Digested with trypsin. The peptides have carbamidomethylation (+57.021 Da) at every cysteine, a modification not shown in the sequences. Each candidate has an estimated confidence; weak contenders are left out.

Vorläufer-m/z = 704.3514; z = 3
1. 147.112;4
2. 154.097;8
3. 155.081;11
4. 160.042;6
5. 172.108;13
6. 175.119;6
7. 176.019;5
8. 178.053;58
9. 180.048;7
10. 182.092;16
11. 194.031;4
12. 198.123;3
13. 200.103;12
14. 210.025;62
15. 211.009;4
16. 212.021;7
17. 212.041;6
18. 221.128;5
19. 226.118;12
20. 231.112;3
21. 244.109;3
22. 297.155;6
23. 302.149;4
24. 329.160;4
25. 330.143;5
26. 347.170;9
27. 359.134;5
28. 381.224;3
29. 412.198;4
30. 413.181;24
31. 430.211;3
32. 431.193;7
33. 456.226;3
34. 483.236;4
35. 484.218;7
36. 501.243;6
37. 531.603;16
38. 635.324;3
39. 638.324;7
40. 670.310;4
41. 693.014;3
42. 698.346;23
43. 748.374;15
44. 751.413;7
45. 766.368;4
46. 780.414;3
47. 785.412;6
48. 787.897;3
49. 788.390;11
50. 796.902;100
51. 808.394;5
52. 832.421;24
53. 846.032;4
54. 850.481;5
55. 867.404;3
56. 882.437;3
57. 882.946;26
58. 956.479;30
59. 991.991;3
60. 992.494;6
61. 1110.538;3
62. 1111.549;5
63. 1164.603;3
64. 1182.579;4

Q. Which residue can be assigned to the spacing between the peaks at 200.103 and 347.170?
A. Observed difference: 147.067. Matching residue: phenylalanine (F). Residue mass: 147.068.

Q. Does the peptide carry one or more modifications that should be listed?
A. Negative.

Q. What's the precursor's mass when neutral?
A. By the relation M = (m/z − 1.00728) × 3, M is 2110.032 Da.

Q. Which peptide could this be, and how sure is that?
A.
#1 QAFTAPPENVRDHVMAATR, probability 99%

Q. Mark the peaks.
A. 796.90 -> y14++; 956.48 -> y17++; 882.95 -> y16++; 832.42 -> y15++; 698.35 -> precursor-H2O+++; 182.09 -> b2-H2O; 748.37 -> y13++; 172.11 -> a2; 200.10 -> b2; 788.39 -> y14-NH3++; 347.17 -> b3; 431.19 -> b4-NH3; 992.49 -> y18++ isotope; 785.41 -> y7; 501.24 -> b5-H2O; 175.12 -> y1; 330.14 -> b3-NH3; 329.16 -> b3-H2O; 430.21 -> b4-H2O; 991.99 -> y18++; 787.90 -> y14-H2O++; 635.32 -> y11++

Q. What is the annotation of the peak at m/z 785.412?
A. Assignment for m/z 785.412: y7, i.e. the last 7 residues (HVMAATR), charge 1+.